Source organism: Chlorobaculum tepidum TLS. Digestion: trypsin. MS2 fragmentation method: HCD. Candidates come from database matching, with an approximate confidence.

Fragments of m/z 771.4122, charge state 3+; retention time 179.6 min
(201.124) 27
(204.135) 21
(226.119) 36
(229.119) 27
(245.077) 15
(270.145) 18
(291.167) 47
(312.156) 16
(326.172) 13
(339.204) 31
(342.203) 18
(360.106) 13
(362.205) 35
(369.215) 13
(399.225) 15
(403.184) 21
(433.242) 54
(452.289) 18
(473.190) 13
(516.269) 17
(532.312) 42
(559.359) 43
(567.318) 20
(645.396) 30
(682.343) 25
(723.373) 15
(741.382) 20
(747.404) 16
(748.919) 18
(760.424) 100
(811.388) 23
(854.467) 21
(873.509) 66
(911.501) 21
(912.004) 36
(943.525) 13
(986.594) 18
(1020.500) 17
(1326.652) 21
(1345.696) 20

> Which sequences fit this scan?
ISSVEPQLLDDELIDIVAASGK (99%)

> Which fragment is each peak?
mz,ion
760.424,y_8
873.509,y_9
433.242,y_5
291.167,y_3
532.312,y_6
226.119,int(PQ)
362.205,y_4
339.204,int(PQL)
645.396,y_7
201.124,b_2
229.119,int(VE)
682.343,int(PQLLDD)
1326.652,b_12
403.184,int(SSVE)
204.135,y_2
854.467,b_8
567.318,int(PQLLD)
741.382,b_7
1345.696,y_13
986.594,y_10
342.203,int(LLD)
270.145,b_3-H2O
452.289,int(PQLL)
516.269,b_5
723.373,b_7-H2O
245.077,int(DE)
399.225,int(DIVA)
360.106,int(DDE)
369.215,b_4-H2O
326.172,int(VEP)
473.190,int(LDDE)

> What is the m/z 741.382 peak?
The peak at m/z 741.382 comes from b_7, that is, the first 7 residues (ISSVEPQ), charge 1+.